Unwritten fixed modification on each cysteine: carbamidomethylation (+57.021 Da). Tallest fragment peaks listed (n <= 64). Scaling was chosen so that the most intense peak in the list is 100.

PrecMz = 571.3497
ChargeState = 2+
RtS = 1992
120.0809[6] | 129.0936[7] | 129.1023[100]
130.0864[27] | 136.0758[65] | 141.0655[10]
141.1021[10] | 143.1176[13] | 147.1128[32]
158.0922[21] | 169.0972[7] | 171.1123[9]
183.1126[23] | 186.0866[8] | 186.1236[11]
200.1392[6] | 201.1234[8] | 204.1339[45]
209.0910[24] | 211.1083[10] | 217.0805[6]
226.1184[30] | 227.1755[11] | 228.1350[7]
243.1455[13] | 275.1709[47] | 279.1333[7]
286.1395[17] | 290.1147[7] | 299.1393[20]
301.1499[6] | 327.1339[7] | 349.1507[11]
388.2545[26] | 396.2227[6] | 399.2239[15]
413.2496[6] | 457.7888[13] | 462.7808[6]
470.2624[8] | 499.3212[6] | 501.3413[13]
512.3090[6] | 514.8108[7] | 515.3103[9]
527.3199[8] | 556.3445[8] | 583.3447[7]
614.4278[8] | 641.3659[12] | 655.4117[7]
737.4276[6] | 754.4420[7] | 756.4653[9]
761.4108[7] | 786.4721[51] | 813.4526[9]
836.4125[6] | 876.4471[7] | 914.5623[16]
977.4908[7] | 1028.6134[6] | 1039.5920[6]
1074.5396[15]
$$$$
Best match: INKGDIIIAGK 0.99
Modifications: none
Monoisotopic mass: 1140.6867 Da
Precursor error: -1.6 ppm
Intensity explained: 53%
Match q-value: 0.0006
Precursor neutral mass: 1140.685 Da
Residues the ladder does not order: none
Peak labels: 129.1023 y1-H2O | 130.0864 y1-NH3 | 147.1128 y1 | 186.1236 y2-H2O | 200.1392 a2 | 204.1339 y2 | 211.1083 b2-NH3 | 228.1350 b2 | 275.1709 y3 | 286.1395 int(GDI) | 301.1499 int(KGD) | 388.2545 y4 | 396.2227 b4-NH3 | 399.2239 int(GDII) | 413.2496 b4 | 457.7888 y9^2 | 501.3413 y5 | 514.8108 y10^2 | 515.3103 y10^2 13C | 614.4278 y6 | 641.3659 b6 | 737.4276 b7-NH3 | 754.4420 b7 | 786.4721 y8 | 914.5623 y9 | 1028.6134 y10

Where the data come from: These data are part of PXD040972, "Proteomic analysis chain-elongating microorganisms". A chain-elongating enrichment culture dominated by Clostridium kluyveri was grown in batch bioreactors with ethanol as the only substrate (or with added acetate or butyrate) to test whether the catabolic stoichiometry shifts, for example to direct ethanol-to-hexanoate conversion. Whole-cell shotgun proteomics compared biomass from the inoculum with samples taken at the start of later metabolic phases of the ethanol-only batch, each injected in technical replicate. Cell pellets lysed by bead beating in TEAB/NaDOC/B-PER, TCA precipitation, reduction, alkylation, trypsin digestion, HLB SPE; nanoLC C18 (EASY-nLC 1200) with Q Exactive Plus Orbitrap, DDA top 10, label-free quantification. Conditions of this sample: organism: Clostridium kluyveri-dominated enrichment culture; material: cell pellet; medium: mineral medium. The protease here was trypsin. Ions fragmented via HCD.